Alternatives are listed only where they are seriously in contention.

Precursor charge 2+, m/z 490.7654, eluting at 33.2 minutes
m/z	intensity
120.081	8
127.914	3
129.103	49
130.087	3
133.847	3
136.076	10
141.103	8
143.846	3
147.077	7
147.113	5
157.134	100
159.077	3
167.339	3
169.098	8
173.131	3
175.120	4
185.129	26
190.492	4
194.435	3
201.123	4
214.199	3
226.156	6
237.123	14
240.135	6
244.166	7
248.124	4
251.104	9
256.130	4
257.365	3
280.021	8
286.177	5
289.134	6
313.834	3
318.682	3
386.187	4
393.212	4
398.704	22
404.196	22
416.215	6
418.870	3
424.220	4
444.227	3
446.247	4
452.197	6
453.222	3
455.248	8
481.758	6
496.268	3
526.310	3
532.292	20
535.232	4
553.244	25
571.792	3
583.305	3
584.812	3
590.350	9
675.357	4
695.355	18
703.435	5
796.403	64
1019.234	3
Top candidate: AITYKC(+57.02)PK
Confidence in the match: 99%
Alternatives: n/a
Formula: C44H73N11O12S
Calculated monoisotopic mass: 979.5161 Da
Share of listed intensity explained: 69%
Neutral mass: 979.516 Da
Matched peaks: 129.103 is y1-H2O | 130.087 is y1-NH3 | 136.076 is immonium Y | 147.113 is y1 | 157.134 is a2 | 185.129 is b2 | 226.156 is y2-H2O | 244.166 is y2 | 286.177 is b3 | 289.134 is int(KC(+57.02)) | 386.187 is y3-H2O | 393.212 is int(TYK) | 398.704 is y6^2 | 404.196 is y3 | 452.197 is int(YKC(+57.02)) | 455.248 is y7^2 | 481.758 is precursor-H2O^2 | 532.292 is y4 | 553.244 is int(TYKC(+57.02)) | 695.355 is y5 | 796.403 is y6

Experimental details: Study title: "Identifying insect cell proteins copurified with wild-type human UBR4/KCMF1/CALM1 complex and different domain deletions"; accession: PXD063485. Species of origin: Trichoplusia ni. Sample conditions: strain: High Five cells; material: purified recombinant human UBR4/KCMF1/CALM1 complex with copurified insect proteins; extract: HisTrap affinity and size-exclusion purification. Proteins were cut into peptides with Asp-N. Fragment spectra were generated by HCD and measured on Orbitrap Exploris 480.